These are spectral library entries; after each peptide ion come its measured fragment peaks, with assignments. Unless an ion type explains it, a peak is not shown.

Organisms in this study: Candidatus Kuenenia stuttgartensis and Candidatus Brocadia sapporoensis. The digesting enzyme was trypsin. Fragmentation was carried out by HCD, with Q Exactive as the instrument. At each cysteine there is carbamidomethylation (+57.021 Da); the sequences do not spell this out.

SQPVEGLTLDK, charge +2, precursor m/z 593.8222
	(84.045,13) imm(E-H2O)
	(84.082,33) imm(K-NH3)
	(86.097,100) imm(L/I)
	(88.040,5) imm(D)
	(101.072,8) imm(Q)
	(102.056,13) imm(E)
	(129.103,53) y1-H2O
	(130.087,11) y1-NH3
	(147.113,20) y1
	(199.073,7) b2-NH3
	(216.099,26) b2
	(244.131,5) y2-H2O
	(262.141,7) y2
	(326.172,6) internal PVE
	(383.194,7) internal PVEG
	(476.276,6) y4
	(486.276,7) y9++
	(646.380,7) y6
	(775.424,15) y7
	(874.493,7) y8
	(971.544,18) y9
Est. probability: 99%